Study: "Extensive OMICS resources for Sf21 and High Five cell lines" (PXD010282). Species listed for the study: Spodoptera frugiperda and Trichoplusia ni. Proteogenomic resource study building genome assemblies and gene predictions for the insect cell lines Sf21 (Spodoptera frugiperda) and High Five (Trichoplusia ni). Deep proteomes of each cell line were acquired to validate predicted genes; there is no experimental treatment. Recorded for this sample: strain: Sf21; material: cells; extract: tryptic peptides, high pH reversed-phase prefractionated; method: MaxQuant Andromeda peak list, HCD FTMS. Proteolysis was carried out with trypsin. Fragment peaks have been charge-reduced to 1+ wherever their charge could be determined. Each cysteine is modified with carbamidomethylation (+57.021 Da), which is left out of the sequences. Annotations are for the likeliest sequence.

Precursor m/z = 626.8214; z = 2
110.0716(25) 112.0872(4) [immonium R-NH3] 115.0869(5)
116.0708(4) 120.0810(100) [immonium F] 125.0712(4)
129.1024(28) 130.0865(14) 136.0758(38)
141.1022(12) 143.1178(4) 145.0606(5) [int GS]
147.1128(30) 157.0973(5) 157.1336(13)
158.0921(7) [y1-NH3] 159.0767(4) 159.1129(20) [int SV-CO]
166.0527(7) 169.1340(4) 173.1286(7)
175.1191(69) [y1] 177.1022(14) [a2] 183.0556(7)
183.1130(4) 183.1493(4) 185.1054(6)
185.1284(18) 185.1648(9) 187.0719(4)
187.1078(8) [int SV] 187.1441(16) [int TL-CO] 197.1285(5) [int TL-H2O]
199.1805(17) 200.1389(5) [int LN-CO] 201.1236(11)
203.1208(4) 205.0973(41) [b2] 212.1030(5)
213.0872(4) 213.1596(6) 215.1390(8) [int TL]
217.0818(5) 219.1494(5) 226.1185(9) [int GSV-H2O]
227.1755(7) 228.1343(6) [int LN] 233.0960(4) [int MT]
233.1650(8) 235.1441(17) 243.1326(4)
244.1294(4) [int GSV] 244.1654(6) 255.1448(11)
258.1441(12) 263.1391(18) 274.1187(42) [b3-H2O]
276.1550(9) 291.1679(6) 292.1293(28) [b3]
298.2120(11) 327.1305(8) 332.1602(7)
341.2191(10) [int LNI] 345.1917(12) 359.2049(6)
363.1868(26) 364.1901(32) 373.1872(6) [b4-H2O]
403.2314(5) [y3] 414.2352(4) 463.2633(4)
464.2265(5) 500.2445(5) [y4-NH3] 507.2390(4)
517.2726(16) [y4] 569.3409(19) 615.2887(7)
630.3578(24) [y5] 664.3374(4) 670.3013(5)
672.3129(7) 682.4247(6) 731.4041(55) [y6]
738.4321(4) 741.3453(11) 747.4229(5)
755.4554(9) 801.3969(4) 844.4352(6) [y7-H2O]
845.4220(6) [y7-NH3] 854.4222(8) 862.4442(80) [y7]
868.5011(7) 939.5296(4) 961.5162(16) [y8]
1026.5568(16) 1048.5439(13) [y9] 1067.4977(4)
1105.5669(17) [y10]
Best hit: FGSVMTLNIDR
Chance of being right: 99%
Modified residues: none
Chemical formula: C54H89N15O17S
Intensity explained: 50%
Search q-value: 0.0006
Residues the ladder does not order: I9-D10